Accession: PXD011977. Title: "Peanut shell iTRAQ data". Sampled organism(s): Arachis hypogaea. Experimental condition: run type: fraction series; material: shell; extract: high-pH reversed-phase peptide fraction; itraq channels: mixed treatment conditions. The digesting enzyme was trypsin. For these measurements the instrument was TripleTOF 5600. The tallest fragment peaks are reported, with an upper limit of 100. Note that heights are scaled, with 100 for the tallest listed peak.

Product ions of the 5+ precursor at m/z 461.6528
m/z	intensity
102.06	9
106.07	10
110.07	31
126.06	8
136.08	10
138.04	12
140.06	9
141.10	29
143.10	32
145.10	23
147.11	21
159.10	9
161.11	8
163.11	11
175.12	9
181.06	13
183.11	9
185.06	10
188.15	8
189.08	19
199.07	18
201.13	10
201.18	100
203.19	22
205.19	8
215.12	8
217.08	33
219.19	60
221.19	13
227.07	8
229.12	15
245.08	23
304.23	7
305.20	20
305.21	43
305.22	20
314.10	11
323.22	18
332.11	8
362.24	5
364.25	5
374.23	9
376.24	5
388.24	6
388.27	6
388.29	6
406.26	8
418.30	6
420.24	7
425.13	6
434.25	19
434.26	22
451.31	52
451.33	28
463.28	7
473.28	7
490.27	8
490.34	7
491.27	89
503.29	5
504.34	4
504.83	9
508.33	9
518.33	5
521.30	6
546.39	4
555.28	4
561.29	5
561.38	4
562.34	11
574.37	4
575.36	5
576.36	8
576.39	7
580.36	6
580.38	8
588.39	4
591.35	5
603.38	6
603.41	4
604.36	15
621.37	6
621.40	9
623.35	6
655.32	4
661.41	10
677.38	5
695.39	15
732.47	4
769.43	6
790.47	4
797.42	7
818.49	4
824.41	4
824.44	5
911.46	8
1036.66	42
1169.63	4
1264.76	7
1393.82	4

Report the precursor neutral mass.
2303.228 Da, obtained as 5 × (m/z − 1.00728).

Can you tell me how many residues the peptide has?
Residues: 12.

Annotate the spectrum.
451.31: y1 +K[+304.2054], 580.36: y2 +E, 695.39: y3 +D, 824.44: y4 +E, 911.46: y5 +S, 434.26: b1 +[+304.2054]-E, 491.27: b2 +G, 604.36: b3 +L, 1036.66: b4 +K[+304.2054], 1264.76: b6 +LD, 1393.82: b7 +E, 562.34: y2-H2O, 677.38: y3-H2O, 406.26: a1, 463.28: a2, 576.36: a3, 603.41: internal-GLK[+304.2054]

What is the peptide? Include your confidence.
[+304.2054]-EGLK[+304.2054]LDESEDEK[+304.2054]
Conf.: 0.99

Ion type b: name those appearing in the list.
b1, b2, b3, b4, b6 and b7.

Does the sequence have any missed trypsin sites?
Total missed: 1 (after K4).